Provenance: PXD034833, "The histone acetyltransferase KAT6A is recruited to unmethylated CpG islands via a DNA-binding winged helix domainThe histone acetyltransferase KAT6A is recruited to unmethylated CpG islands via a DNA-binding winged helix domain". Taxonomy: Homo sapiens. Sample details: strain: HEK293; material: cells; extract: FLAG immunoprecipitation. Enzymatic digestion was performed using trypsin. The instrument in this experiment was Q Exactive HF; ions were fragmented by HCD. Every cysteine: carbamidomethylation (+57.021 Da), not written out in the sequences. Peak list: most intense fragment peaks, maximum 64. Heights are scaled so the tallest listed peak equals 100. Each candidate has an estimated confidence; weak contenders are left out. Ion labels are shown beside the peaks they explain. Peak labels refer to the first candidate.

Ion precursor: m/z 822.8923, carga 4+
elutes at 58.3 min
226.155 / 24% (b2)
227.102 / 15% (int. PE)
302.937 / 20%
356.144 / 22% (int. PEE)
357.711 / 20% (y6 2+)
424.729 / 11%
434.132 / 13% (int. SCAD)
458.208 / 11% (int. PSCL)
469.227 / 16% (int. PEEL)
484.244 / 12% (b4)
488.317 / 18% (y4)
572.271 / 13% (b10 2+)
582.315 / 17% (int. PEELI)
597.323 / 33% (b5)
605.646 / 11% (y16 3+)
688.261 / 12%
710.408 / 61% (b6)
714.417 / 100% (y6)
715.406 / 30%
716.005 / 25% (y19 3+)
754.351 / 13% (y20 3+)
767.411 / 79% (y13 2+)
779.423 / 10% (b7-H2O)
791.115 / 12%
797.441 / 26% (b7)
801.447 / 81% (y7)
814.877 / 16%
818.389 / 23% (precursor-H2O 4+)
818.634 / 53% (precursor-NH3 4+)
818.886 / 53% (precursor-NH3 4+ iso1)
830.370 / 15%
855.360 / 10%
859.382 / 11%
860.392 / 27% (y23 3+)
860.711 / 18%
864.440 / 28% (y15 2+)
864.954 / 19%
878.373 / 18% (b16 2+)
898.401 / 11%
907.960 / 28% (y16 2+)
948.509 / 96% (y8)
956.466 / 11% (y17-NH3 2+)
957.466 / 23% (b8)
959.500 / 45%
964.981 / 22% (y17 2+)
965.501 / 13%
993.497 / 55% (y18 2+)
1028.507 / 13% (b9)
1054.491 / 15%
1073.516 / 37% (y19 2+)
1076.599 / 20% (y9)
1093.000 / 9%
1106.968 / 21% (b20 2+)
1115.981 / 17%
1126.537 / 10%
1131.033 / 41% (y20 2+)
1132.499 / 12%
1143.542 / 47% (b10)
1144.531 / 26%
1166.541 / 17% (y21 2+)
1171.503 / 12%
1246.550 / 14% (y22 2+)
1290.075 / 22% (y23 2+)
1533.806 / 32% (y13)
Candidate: KPEELISCADCGNSGHPSCLKFSPELTVR (99%)
Modifications: only the fixed ones | Molecular formula: C138H222N40O47S3 | Calculated mass: 3287.5373 Da | Mass error: +0.8 ppm | Backbone bonds with an ion: 18 of 28 | Precursor neutral mass: 3287.540 Da | Residues the ladder does not order: K1-P2, G15-H16, P17-L20, P24-E25, L26-R29